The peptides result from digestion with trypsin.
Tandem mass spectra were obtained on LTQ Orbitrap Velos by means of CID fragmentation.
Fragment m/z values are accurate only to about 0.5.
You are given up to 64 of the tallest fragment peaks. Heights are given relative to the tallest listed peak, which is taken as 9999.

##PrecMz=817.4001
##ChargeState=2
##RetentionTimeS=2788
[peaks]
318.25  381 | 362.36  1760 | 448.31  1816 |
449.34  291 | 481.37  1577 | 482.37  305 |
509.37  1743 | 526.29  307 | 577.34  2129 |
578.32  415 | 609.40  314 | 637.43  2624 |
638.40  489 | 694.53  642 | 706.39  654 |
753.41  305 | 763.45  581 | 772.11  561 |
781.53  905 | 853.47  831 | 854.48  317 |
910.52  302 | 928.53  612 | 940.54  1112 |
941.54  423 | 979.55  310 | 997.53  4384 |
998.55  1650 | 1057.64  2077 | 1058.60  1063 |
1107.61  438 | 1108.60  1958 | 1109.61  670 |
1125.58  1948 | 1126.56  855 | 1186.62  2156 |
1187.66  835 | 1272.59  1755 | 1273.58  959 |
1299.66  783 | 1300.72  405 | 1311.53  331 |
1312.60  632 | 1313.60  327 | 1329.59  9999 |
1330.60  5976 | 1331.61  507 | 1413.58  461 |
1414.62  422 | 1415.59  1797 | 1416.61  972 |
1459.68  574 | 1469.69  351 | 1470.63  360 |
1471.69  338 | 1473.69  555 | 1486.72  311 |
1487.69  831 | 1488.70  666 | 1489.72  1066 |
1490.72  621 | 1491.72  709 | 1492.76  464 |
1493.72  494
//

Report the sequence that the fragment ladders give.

The neutral mass is 1632.786 Da for the 2+ precursor at m/z 817.4001.

Starting from water plus a proton (19.018), the y series reads from the C-terminus:
y(n) 448.31: +429.29 = a stretch of undetermined residues
y(n) 577.34: +129.03 = E
y(n) 706.39: +129.05 = E
y(n) 853.47: +147.08 = F
y(n) 940.54: +87.07 = S
y(n) 997.53: +56.99 = G
y(n) 1125.58: +128.05 = Q
y(n) 1272.59: +147.01 = F
The whole peptide (MH+) lies 361.20 above the last y ion, matching G with the terminal +304.21

In the b series, reading runs from the N-terminus and begins at a proton (1.007):
b1 362.36: +361.35 = G with the terminal +304.21
b2 509.37: +147.01 = F
b3 637.43: +128.06 = Q
b4 694.53: +57.10 = G
b5 781.53: +87.00 = S
b6 928.53: +147.00 = F
b7 1057.64: +129.11 = E
b8 1186.62: +128.98 = E
b9 1299.66: +113.04 = L/I
b10 1459.68: +160.02 = C(+57.02)
From the final b ion to the whole peptide (MH+ minus water): 156.10 = R

[+304.2054]-GFQGSFEELC[+57.0215]R, calculated mass 1632.787 Da, is the peptide that was matched. Telling L from I takes more than these masses.

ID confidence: very strong, 99%
Identified fragments: 318.25 is y2-NH3, 362.36 is b1, 448.31 is y3, 449.34 is y3+i, 481.37 is a2, 509.37 is b2, 577.34 is y4, 578.32 is y4+i, 609.40 is a3, 637.43 is b3, 638.40 is b3+i, 694.53 is b4, 706.39 is y5, 763.45 is b5-H2O, 781.53 is b5, 853.47 is y6, 854.48 is y6+i, 910.52 is b6-H2O, 928.53 is b6, 940.54 is y7, 941.54 is y7+i, 979.55 is y8-H2O, 997.53 is y8, 998.55 is y8+i, 1057.64 is b7, 1058.60 is b7+i, 1107.61 is y9-H2O, 1108.60 is y9-NH3, 1109.61 is y9-NH3+i, 1125.58 is y9, 1126.56 is y9+i, 1186.62 is b8, 1187.66 is b8+i, 1272.59 is y10, 1273.58 is y10+i, 1299.66 is b9, 1300.72 is b9+i, 1459.68 is b10